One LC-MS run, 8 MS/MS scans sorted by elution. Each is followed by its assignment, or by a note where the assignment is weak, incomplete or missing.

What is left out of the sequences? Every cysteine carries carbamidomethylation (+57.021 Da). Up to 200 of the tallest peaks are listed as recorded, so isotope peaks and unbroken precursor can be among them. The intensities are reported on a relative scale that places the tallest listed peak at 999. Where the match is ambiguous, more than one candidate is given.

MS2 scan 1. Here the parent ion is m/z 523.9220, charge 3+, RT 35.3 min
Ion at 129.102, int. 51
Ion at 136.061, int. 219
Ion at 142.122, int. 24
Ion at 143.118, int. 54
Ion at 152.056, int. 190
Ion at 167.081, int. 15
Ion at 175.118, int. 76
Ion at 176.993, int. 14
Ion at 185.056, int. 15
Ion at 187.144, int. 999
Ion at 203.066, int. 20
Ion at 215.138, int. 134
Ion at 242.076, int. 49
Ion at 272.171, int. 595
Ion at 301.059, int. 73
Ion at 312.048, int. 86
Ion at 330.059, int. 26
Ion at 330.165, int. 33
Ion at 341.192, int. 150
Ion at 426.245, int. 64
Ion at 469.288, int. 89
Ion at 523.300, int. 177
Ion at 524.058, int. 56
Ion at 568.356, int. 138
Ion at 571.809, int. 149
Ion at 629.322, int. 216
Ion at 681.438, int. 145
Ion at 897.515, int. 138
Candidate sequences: {"TLDSGTSEIVKS[Phospho]PR": "confident, 99%"}
Species: Homo sapiens
Peak annotations:
ion	m/z
y1	175.118
y2	272.171
b2	215.138
b3	330.165
y3-H3PO4	341.192
y4-H3PO4	469.288
y5-H3PO4	568.356
y6-H3PO4	681.438
y8-H3PO4	897.515
y11-H3PO4++	571.809
y12-H3PO4++	629.322
a2	187.144
int(DS-H2O)	185.056
int(DS)	203.066

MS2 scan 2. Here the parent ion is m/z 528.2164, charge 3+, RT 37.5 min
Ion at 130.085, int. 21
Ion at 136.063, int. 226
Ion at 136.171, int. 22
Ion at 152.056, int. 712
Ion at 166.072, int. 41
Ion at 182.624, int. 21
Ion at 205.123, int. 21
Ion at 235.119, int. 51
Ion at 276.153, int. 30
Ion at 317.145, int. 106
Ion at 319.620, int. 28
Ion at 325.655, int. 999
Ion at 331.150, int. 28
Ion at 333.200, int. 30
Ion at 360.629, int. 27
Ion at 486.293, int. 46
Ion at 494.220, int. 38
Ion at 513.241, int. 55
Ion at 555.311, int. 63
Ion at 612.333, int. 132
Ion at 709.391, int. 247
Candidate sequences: {"HPNYS[Phospho]PPGS[Phospho]PIEK": "confident, 98%"}
Species: Homo sapiens
Peak annotations:
ion	m/z
y2	276.153
y4	486.293
b2	235.119
y1-NH3	130.085
y5-H3PO4	555.311
y6-H3PO4	612.333
y7-H3PO4	709.391
b3-H2O	331.150
b4-H2O	494.220

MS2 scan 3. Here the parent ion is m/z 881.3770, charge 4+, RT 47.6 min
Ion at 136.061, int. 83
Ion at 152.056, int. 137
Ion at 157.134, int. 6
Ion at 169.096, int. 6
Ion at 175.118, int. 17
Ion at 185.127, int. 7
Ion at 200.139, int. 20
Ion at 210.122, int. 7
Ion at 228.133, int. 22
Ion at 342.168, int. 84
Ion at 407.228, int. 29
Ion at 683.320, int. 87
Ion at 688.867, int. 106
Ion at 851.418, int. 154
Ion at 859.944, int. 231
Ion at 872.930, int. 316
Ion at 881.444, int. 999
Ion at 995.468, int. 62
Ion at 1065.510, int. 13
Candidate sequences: {"QVLTAPGS[Phospho]AGQPRSEDEDS[Phospho]LEEAGSPAPGPCPR": "doubtful, 10%", "QVLTAPGS[Phospho]AGQPRS[Phospho]EDEDSLEEAGSPAPGPCPR": "doubtful, 10%", "QVLTAPGSAGQPRS[Phospho]EDEDS[Phospho]LEEAGSPAPGPCPR": "doubtful, 10%", "QVLT[Phospho]APGSAGQPRSEDEDS[Phospho]LEEAGSPAPGPCPR": "doubtful, 10%", "something else": "tentative, 60%"}
Peak annotations for the leading candidate:
ion	m/z
y1	175.118
y6	683.320
y6++	342.168
y8	851.418
y10	995.468
b2	228.133
b2-H2O	210.122
a2	200.139

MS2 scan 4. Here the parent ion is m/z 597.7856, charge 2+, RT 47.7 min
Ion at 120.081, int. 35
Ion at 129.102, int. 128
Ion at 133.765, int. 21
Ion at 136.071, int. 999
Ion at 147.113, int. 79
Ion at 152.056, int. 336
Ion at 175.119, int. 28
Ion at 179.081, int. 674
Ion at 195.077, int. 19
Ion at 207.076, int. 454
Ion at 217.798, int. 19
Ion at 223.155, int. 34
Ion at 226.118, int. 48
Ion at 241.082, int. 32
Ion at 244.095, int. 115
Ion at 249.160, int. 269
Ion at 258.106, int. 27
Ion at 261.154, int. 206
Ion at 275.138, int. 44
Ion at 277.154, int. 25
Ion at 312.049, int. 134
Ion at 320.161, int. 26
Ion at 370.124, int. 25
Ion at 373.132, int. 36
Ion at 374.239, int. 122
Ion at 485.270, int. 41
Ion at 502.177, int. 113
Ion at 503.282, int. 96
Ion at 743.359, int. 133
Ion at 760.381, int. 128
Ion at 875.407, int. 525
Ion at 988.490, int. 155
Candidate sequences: {"ENEEFTGQLK": "tentative, 50%", "something else": "tentative, 50%"}
Peak annotations:
ion	m/z
y1	147.113
b2	244.095
b3	373.132
b4	502.177
y1-H2O	129.102
Imm-F	120.081

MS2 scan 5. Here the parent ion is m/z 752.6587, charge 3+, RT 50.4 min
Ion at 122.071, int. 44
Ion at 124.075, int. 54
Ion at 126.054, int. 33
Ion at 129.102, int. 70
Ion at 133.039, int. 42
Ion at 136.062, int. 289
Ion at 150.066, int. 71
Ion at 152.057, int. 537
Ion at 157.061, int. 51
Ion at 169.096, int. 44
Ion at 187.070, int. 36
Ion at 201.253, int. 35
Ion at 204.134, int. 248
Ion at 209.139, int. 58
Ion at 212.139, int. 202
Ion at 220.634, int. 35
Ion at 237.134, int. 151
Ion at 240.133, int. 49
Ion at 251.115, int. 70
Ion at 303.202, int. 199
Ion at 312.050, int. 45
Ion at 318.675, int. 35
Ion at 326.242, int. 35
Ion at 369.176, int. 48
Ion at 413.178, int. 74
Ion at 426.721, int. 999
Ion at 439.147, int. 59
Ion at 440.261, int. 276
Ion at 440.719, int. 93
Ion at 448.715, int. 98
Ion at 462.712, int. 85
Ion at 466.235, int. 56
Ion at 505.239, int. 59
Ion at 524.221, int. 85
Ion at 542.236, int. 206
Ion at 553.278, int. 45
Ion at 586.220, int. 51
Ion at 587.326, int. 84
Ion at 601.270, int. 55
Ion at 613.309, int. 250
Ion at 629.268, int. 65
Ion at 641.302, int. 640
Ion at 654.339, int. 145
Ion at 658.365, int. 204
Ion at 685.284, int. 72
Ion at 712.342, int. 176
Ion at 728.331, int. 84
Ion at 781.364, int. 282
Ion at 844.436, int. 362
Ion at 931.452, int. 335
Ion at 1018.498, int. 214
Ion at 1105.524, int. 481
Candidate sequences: no peptide assigned

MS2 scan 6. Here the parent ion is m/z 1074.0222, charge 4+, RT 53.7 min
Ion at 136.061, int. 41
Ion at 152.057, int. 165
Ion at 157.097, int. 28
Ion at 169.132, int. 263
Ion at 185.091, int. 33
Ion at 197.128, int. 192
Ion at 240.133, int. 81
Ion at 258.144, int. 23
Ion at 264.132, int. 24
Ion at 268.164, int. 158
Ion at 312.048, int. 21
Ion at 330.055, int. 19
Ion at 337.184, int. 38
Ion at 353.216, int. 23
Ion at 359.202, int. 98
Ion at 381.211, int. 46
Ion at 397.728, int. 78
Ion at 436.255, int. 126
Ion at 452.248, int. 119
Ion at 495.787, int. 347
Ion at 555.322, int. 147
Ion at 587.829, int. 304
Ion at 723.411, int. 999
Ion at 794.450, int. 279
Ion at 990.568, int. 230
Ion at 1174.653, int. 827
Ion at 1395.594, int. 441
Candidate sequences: no confident match

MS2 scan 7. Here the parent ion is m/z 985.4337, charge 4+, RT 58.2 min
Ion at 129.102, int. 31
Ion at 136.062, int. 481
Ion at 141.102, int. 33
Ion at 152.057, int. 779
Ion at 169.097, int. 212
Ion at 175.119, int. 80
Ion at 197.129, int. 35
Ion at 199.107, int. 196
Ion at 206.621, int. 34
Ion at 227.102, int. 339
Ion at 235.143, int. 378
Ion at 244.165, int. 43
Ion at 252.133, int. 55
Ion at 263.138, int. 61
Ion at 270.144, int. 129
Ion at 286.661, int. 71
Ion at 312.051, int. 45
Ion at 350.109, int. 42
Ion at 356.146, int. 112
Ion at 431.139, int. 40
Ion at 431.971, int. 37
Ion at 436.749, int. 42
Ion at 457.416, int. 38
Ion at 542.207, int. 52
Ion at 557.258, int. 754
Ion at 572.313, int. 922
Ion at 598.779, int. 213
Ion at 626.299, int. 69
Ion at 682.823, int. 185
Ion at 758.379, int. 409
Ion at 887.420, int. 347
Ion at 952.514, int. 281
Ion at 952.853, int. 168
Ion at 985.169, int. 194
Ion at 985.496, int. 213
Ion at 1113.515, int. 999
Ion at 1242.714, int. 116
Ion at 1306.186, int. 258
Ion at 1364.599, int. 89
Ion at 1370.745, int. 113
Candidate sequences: {"YVEPPEMIGPM[Oxidation]RPEQFSDEVEPAT[Phospho]PEEGEPATQR": "fairly confident, 90%"}
Peak annotations:
ion	m/z
y1	175.119
y5	572.313
y5++	286.661
y7	758.379
y8	887.420
y10++	557.258
b2	263.138
b10	1113.515
y11-H3PO4++	598.779
y13-H3PO4++	682.823
b24-H3PO4++	1364.599
a2	235.143
int(PA-CO)	141.102
int(PA)	169.097
int(EP-CO)	199.107
int(EP)	227.102
int(PAT-H2O)	252.133
int(PAT)	270.144
int(PAT[Phospho])	350.109
int(PEE)	356.146
int(PEEGE)	542.207

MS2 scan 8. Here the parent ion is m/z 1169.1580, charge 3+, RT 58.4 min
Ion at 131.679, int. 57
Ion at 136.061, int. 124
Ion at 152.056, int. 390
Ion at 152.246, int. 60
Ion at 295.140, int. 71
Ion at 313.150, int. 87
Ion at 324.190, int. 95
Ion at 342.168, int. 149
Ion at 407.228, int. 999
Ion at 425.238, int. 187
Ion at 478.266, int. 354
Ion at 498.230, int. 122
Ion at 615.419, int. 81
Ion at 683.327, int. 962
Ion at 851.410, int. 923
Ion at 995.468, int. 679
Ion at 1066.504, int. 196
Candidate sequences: {"[Gln->pyro-Glu]-QVLTAPGS[Phospho]AGQPRSEDEDS[Phospho]LEEAGSPAPGPCPR": "doubtful, 20%", "[Gln->pyro-Glu]-QVLTAPGS[Phospho]AGQPRS[Phospho]EDEDSLEEAGSPAPGPCPR": "doubtful, 20%", "[Gln->pyro-Glu]-QVLTAPGSAGQPRS[Phospho]EDEDS[Phospho]LEEAGSPAPGPCPR": "doubtful, 15%", "something else": "tentative, 45%"}
Peak annotations for the leading candidate:
ion	m/z
y6	683.327
y6++	342.168
y8	851.410
y10	995.468
y11	1066.504
b3	324.190
b4	425.238
b4-H2O	407.228
b5-H2O	478.266
int(AGSP)	313.150

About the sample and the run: Taxonomy: Homo sapiens. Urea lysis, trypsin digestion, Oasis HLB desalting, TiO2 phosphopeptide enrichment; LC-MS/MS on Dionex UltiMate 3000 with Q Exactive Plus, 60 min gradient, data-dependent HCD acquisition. Experimental condition: material: cancer cell line. The proteins were cleaved with trypsin. Run on Q Exactive Plus.